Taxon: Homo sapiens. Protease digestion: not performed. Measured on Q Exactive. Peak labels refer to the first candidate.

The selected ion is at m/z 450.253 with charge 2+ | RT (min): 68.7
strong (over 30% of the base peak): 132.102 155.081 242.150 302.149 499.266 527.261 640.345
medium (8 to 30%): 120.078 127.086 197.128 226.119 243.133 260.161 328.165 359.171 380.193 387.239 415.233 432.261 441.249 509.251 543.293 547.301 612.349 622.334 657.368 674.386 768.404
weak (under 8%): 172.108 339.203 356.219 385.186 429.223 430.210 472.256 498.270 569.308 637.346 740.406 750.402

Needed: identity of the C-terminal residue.
Leucine or isoleucine (L/I).

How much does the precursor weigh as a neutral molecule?
Applying (m/z − 1.00728) × 2 yields 898.491 Da.

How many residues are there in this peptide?
The peptide has 9 residues.

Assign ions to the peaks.
132.102 y1, 260.161 y2, 674.386 y6, 155.081 b2, 226.119 b3, 380.193 b5, 527.261 b6, 640.345 b7, 768.404 b8, 242.150 y2-H2O, 243.133 y2-NH3, 356.219 y3-NH3, 509.251 b6-H2O, 622.334 b7-H2O, 127.086 a2, 499.266 a6, 612.349 a7, 740.406 a8, 441.249 precursor-H2O++, 302.149 int(PGF), 415.233 int(PGFL), 543.293 int(PGFLQ)

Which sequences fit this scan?
GPAPGFLQL - good

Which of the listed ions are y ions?
y1, y2 and y6.